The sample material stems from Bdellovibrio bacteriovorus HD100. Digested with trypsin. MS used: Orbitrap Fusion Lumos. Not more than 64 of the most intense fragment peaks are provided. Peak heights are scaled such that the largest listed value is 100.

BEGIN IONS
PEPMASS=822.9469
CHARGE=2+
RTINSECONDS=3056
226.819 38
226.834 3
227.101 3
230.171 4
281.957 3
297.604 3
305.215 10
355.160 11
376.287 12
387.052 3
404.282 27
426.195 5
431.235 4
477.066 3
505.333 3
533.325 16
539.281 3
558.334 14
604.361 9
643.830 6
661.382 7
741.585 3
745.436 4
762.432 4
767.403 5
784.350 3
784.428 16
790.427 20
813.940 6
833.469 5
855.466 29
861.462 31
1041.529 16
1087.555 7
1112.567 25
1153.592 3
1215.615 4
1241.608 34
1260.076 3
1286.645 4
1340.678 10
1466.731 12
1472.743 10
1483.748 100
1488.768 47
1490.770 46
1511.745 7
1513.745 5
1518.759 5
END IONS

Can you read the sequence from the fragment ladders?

With m/z 822.9469 and charge 2+, the precursor has a neutral mass of 1643.879 Da.

Reading the y ions from the C-terminus, with water plus a proton (19.018) as the start:
y ion 558.334: +539.316 = an unassigned stretch
y ion 784.428: +226.094 = a gap consistent with E + P
y ion 855.466: +71.038 = A
y ion 1041.529: +186.063 = a gap consistent with W, or A + D, or E + G
y ion 1112.567: +71.038 = A
y ion 1241.608: +129.041 = E
Spacing between the final y ion and MH+: 403.28 = V with the terminal +304.21

Start at 1.007 (a proton) and follow the b series from the N-terminus:
b1 404.282: +403.275 = V with the terminal +304.21
b2 533.325: +129.043 = E
b3 604.361: +71.036 = A
b4 661.382: +57.021 = G
b5 790.427: +129.045 = E
b6 861.462: +71.035 = A
b8 1087.555: +226.093 = a gap consistent with E + P
b9 1215.615: +128.060 = Q
b10 1286.645: +71.030 = A
What is left from the last b ion to MH+ less water: 340.23 = an unassigned stretch

What the steps support is (+304.21)-VEAGEA{226.093}QA{340.23}; they leave the rest open.

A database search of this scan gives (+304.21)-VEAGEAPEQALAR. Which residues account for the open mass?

226.093 = PE (calculated 226.095)
340.23 = LAR (calculated 340.222)
Total: 1643.880 Da calculated, 1643.879 Da from the precursor.

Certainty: 0.99
Marked peaks: 558.334 y5, 784.428 y7, 855.466 y8, 1041.529 y10, 1112.567 y11, 1241.608 y12, 404.282 b1, 533.325 b2, 604.361 b3, 661.382 b4, 790.427 b5, 861.462 b6, 1087.555 b8, 1215.615 b9, 1286.645 b10, 767.403 y7-17, 376.287 a1, 505.333 a2, 762.432 a5, 833.469 a6, 813.940 p-18(2+), 227.101 PE internal, 355.160 PEQ internal, 426.195 APEQ internal, 539.281 PEQAL internal, 305.215 intact tag